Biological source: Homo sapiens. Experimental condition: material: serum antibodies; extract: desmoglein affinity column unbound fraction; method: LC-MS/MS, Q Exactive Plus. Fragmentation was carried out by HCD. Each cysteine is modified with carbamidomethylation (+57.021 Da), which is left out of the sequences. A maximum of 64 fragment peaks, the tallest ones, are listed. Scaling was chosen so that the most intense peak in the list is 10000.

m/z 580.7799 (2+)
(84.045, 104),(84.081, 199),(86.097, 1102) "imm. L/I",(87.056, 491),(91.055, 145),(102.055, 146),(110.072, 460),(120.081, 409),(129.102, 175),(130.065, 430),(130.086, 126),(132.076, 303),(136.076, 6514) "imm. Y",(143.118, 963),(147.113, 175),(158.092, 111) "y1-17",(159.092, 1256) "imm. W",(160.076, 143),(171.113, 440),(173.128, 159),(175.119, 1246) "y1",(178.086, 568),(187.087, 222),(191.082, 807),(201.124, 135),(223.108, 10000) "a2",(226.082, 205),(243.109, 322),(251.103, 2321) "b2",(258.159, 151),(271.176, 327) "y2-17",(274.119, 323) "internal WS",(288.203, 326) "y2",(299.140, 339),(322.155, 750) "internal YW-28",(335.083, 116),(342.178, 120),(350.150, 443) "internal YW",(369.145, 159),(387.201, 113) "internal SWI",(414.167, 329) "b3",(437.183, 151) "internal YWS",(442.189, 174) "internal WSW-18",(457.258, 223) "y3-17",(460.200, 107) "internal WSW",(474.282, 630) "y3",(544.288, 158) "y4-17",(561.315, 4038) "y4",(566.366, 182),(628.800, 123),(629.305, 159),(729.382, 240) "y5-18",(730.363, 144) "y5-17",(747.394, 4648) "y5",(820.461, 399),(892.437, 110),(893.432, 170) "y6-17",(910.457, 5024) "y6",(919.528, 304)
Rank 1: SYYWSWIR
Assignment confidence: secure, 99%
Close rivals: none found
Modified residues: none
Formula: C58H73N13O13
Calculated monoisotopic mass: 1159.5451 Da
Error: +0.1 ppm
Explained intensity: 81%
Neutral mass: 1159.545 Da